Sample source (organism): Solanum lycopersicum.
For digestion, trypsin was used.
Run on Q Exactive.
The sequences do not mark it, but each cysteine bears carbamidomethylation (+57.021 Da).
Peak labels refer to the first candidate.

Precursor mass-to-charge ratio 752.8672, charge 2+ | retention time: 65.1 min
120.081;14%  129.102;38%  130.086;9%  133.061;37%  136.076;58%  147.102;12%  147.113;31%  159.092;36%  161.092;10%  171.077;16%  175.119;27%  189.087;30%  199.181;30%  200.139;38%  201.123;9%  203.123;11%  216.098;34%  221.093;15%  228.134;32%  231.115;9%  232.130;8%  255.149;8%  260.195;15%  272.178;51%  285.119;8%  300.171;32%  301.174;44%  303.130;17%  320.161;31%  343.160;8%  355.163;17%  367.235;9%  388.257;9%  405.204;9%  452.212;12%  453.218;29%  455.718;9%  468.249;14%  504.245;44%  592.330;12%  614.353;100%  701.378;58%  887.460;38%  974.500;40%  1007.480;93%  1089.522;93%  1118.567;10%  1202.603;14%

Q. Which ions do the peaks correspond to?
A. y1 +K = 147.113, y2 +L = 260.195, y3 +Q = 388.257, y5 +PE = 614.353, y6 +S = 701.378, y7 +W = 887.460, y8 +S = 974.500, y9 +D = 1089.522, y10 +L = 1202.603, b2 +ST = 189.087, b3 +N = 303.130, y1-H2O = 129.102, y1-NH3 = 130.086, b2-H2O = 171.077, b3-H2O = 285.119, a2 = 161.092, int(NLD) = 343.160, int(PEQ) = 355.163, imm W = 159.092

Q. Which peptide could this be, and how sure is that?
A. STNLDSWSPEQLK
Match confidence: 99%
Could also be: -

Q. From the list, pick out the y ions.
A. y1, y2, y3, y5, y6, y7, y8, y9 and y10.